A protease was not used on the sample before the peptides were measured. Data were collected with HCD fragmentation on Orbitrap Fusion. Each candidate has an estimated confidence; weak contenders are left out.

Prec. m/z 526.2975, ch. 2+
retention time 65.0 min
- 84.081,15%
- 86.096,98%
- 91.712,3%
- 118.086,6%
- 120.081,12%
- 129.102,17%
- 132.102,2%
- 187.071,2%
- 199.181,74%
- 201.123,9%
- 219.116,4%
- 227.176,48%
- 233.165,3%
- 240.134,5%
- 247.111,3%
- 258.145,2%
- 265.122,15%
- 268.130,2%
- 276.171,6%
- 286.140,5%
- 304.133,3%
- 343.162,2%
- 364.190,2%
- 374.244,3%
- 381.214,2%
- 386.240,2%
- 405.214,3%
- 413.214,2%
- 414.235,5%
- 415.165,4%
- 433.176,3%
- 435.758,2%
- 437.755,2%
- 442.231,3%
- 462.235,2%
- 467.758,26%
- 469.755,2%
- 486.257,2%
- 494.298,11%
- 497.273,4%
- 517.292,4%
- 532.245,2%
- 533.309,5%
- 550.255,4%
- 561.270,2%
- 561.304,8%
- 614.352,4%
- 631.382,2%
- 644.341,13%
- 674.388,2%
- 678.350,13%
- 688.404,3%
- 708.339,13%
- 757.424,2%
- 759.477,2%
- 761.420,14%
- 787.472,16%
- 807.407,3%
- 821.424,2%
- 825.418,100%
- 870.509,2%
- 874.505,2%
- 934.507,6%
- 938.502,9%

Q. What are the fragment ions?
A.
| m/z | ion |
|---|---|
| 84.081 | immonium K-NH3 |
| 86.096 | immonium L/I |
| 118.086 | y1 |
| 120.081 | immonium F |
| 187.071 | int(EG) |
| 199.181 | a2 |
| 201.123 | y2-CH4SO |
| 227.176 | b2 |
| 240.134 | int(KE-H2O) |
| 247.111 | y2-H2O |
| 258.145 | int(KE) |
| 265.122 | y2 |
| 268.130 | int(EGV-H2O) |
| 276.171 | int(FK) |
| 286.140 | int(EGV) |
| 304.133 | int(GVM(ox)) |
| 364.190 | y3 |
| 374.244 | b3 |
| 381.214 | y7-CH4SO 2+ |
| 405.214 | int(FKE) |
| 413.214 | y7 2+ |
| 414.235 | int(KEGV) |
| 433.176 | int(EGVM(ox)) |
| 437.755 | y8-CH4SO 2+ |
| 462.235 | int(FKEG) |
| 467.758 | b8 2+ |
| 469.755 | y8 2+ |
| 486.257 | y5-CH4SO |
| 494.298 | precursor-CH4SO 2+ |
| 517.292 | precursor-H2O 2+ |
| 532.245 | y5-H2O |
| 550.255 | y5 |
| 614.352 | b5-NH3 |
| 631.382 | b5 |
| 678.350 | y6 |
| 688.404 | b6 |
| 759.477 | a7 |
| 761.420 | y7-CH4SO |
| 787.472 | b7 |
| 807.407 | y7-H2O |
| 825.418 | y7 |
| 870.509 | b8-CH4SO |
| 874.505 | y8-CH4SO |
| 934.507 | b8 |
| 938.502 | y8 |

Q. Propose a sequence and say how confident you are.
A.
1) LLFKEGVM(ox)V, 99%

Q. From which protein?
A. Putative ribosomal protein eS10-like (RPS10P5, Q9NQ39), residues 14 to 22 (not unique: other genes encoding it, 1).

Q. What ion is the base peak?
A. The signal at m/z 825.418 corresponds to y7, namely the last 7 residues (FKEGVMV), charge 1+.

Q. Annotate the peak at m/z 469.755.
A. m/z: 469.755 | Ion: y8 2+ | Description: the last 8 residues (LFKEGVMV), charge 2+

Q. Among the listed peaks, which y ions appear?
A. y1, y2, y3, y5, y6, y7 and y8.